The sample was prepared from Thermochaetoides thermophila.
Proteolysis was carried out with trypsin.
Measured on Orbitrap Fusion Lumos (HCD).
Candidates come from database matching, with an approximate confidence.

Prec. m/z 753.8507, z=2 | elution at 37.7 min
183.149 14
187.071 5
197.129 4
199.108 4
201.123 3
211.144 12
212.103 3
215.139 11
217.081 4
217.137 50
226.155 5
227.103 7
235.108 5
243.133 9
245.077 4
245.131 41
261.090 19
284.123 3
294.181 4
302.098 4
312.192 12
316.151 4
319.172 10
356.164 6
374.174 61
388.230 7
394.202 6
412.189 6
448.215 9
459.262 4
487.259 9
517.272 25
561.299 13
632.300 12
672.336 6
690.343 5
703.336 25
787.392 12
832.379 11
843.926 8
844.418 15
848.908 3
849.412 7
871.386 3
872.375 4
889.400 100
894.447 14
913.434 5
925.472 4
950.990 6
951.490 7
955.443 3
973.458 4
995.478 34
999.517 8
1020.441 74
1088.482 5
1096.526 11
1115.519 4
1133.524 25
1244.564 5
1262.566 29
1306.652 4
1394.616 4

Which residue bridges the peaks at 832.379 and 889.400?
The match is glycine (G): gap 57.021, residue mass 57.021.

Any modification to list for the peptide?
None to report.

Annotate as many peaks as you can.
388.23 is y3+, 517.27 is y4+, 632.30 is y5+, 703.34 is y6+, 832.38 is y7+, 889.40 is y8+, 1020.44 is y9+, 1133.52 is y10+, 1262.57 is y11+, 245.13 is b2+, 374.17 is b3+, 487.26 is b4+, 871.39 is y8-H2O+, 872.38 is y8-NH3+, 1115.52 is y10-H2O+, 1244.56 is y11-H2O+, 356.16 is b3-H2O+, 217.14 is a2+, 459.26 is a4+, 187.07 is int(GE), 215.14 is int(EL-CO), 217.08 is int(DE-CO), 243.13 is int(EL), 245.08 is int(DE), 261.09 is int(ME)

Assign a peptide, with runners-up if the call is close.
{"IMELMGEADENVR": "99%"}
Likely also present: LPKEEDERVLEWDGEVDEGPELEGSR/4 at m/z 753.86, with 211.14 is b2+, 319.17 is y3+, 448.22 is y4+, 561.30 is y5+, 690.34 is y6+, 787.39 is y7+, 844.42 is y8+, 973.46 is y9+, 1088.48 is y10+